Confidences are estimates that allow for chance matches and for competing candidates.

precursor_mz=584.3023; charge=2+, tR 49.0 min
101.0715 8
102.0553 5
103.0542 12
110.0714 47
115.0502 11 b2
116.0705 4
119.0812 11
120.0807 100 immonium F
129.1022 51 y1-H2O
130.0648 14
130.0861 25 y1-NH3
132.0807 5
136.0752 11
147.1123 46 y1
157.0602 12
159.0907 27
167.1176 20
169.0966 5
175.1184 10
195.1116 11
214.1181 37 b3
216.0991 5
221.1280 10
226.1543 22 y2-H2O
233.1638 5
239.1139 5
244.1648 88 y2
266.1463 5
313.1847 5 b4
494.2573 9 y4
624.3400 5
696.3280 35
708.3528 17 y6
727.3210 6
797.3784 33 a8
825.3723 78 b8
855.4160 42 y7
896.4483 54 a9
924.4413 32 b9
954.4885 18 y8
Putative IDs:
#1 GGVVFVDEVPK with a sodium ion in place of a proton (+21.982 Da); the site is not settled (90%)
Precursor neutral mass: 1166.590 Da

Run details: The proteins underwent trypsin digestion. The instrument in this experiment was Q Exactive; ions were fragmented by HCD.